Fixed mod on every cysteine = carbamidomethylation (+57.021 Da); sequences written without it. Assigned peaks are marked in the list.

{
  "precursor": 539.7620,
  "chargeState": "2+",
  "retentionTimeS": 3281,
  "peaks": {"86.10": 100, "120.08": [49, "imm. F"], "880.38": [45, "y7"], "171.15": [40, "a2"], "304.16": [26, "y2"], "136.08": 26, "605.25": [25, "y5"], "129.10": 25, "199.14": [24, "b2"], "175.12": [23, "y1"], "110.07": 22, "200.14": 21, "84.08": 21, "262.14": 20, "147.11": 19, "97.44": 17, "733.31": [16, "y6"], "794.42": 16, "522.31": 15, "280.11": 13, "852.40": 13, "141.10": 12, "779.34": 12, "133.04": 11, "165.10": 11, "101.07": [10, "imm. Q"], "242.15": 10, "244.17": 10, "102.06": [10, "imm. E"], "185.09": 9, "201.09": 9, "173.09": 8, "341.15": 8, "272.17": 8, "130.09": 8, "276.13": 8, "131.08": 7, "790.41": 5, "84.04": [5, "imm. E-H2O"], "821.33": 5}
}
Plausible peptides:
1) VVFQADDER [99%]
Modifications: none
Calculated mass: 1077.5091 Da
Share of listed intensity explained: 37%
Cleavages seen: 5 of 8
Species: Mus musculus
Order not shown by the fragments: A5-D7

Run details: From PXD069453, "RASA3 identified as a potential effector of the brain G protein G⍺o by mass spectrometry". Organism(s): Mus musculus. Recorded for this sample: material: whole brain lysate immunoprecipitate; treatment: control IgG IP; extract: gel plug in-gel tryptic digest. The protein sample was treated with trypsin for digestion. The measurements used Q Exactive Plus as the mass spectrometer and HCD for fragmentation.